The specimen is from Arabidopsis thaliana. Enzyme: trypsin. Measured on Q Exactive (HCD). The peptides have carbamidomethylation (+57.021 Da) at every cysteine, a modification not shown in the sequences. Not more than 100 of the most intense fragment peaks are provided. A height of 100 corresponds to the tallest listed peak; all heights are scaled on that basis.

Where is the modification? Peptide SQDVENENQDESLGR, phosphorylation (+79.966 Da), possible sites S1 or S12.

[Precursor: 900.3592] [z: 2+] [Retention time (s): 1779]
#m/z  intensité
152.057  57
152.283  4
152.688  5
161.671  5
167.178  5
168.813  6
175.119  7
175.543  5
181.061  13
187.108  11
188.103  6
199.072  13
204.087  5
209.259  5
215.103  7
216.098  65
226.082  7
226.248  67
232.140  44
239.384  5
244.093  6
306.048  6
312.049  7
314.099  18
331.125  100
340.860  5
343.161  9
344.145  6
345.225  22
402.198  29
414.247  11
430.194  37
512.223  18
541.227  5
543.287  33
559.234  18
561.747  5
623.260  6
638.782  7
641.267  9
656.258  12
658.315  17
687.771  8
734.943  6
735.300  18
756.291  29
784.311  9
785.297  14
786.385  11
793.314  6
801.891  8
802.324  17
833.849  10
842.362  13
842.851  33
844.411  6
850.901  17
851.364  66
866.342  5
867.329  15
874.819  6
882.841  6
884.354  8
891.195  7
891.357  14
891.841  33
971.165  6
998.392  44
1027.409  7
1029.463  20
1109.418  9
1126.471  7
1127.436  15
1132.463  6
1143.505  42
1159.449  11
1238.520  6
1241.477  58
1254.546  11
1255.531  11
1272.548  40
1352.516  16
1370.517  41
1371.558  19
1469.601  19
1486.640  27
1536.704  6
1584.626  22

Answer: S12 (SQDVENENQDES[Phospho]LGR). Agreement with b2 at 216.098, b3 at 331.125 and y10 at 1241.477 is found for S12 but not for S1.

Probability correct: 0.99
Fragment annotation: 175.12 y1 | 187.11 internal DV-CO | 188.10 a2 | 199.07 b2-NH3 | 215.10 internal DV | 216.10 b2 | 232.14 y2 | 244.09 internal QD | 314.10 b3-NH3 | 331.13 b3 | 343.16 internal QDV | 344.15 internal DVE | 345.23 y3 | 402.20 a4 | 414.25 y4-H3PO4 | 430.19 b4 | 512.22 y4 | 541.23 b5-H2O | 543.29 y5-H3PO4 | 559.23 b5 | 623.26 y5-H2O | 641.27 y5 | 656.26 b6-NH3 | 658.32 y6-H3PO4 | 735.30 y12++ | 756.29 y6 | 784.31 b7-H2O | 785.30 b7-NH3 | 802.32 b7 | 851.36 precursor-H3PO4++ | 866.34 y7-H2O | 867.33 y7-NH3 | 884.35 y7 | 891.36 precursor-H2O++ | 891.84 precursor-NH3++ | 998.39 y8 | 1029.46 y9-H3PO4 | 1109.42 y9-H2O | 1127.44 y9 | 1143.51 y10-H3PO4 | 1159.45 b10 | 1241.48 y10 | 1272.55 y11-H3PO4 | 1352.52 y11-H2O | 1370.52 y11 | 1469.60 y12 | 1486.64 y13-H3PO4 | 1584.63 y13